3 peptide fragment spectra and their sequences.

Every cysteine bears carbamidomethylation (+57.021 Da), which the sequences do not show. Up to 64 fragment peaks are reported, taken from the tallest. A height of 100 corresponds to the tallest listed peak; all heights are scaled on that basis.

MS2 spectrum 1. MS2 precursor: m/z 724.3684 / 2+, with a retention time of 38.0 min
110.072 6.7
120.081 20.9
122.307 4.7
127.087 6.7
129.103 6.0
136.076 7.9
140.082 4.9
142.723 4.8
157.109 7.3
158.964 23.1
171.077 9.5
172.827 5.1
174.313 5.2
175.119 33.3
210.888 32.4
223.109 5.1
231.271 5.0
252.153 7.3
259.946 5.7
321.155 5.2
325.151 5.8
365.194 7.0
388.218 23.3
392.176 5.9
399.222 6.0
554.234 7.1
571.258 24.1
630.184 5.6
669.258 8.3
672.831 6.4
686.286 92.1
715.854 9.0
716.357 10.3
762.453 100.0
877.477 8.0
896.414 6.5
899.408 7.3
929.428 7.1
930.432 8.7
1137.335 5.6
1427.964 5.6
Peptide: RQNGDDPLLTYR
Confidence: fairly confident
Labelled peaks: {"175.12": "y1", "762.45": "y6", "877.48": "y7", "571.26": "b5", "686.29": "b6", "392.18": "b7++", "896.41": "b8", "157.11": "y1-H2O", "321.16": "y2-NH3", "554.23": "b5-NH3", "669.26": "b6-NH3", "715.85": "p-NH3++", "136.08": "immonium Y", "716.36": "p-NH3++ 13C"}

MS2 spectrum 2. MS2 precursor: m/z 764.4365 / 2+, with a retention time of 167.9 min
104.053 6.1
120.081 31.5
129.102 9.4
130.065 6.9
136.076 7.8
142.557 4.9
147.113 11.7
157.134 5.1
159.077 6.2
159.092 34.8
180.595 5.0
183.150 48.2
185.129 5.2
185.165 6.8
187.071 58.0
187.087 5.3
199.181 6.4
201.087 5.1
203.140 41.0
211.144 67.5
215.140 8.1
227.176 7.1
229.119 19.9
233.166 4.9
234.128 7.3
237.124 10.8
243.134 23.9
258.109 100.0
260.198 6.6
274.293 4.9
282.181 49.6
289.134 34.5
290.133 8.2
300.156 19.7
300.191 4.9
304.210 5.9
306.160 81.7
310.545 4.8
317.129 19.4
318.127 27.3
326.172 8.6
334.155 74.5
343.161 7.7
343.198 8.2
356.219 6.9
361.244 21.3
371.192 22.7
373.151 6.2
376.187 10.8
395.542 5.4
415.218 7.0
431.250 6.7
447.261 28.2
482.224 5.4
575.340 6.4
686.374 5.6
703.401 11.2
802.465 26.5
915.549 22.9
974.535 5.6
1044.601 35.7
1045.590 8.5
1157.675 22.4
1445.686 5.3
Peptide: GEALLELVQDVTLK
Confidence: confident
Labelled peaks: {"147.11": "y1", "260.20": "y2", "361.24": "y3", "575.34": "y5", "703.40": "y6", "802.47": "y7", "915.55": "y8", "1044.60": "y9", "1157.68": "y10", "187.07": "b2", "258.11": "b3", "371.19": "b4", "129.10": "y1-H2O", "686.37": "y6-NH3", "159.08": "a2", "343.20": "a4", "343.16": "int. VQD", "356.22": "int. LLE"}

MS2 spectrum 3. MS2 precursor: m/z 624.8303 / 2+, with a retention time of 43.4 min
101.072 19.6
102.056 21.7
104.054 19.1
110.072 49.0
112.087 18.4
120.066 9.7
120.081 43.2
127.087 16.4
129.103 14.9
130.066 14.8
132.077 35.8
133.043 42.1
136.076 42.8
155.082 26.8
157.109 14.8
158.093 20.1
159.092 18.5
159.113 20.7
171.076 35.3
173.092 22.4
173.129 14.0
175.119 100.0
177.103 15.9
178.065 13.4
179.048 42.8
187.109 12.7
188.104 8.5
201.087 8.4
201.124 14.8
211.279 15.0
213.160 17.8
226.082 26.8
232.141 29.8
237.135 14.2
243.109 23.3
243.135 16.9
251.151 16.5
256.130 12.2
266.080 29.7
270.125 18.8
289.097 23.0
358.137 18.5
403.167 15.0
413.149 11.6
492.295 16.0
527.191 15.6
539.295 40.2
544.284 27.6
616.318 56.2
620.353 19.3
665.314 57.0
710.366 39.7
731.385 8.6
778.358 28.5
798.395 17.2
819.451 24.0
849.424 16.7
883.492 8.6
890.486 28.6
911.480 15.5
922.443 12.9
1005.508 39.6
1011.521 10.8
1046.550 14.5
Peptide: RGLPDQMLYR
Confidence: confident
Labelled peaks: {"175.12": "y1", "710.37": "y5", "922.44": "y7", "539.30": "b5", "798.40": "b7", "911.48": "b8", "157.11": "y1-H2O", "158.09": "y1-NH3", "616.32": "p-NH3++", "101.07": "immonium Q", "104.05": "immonium M", "112.09": "immonium R-NH3", "136.08": "immonium Y"}
Probably mixed in: NQDAAQQFLGR/2 at m/z 624.31, with y2 232.14, b2 243.11, b3 358.14, y4 492.30, y5 620.35, y7 819.45, y8 890.49, y9 1005.51

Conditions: The sample under study is from Homo sapiens. The proteins were cleaved with trypsin. MS/MS on Q Exactive HF, fragmentation by HCD.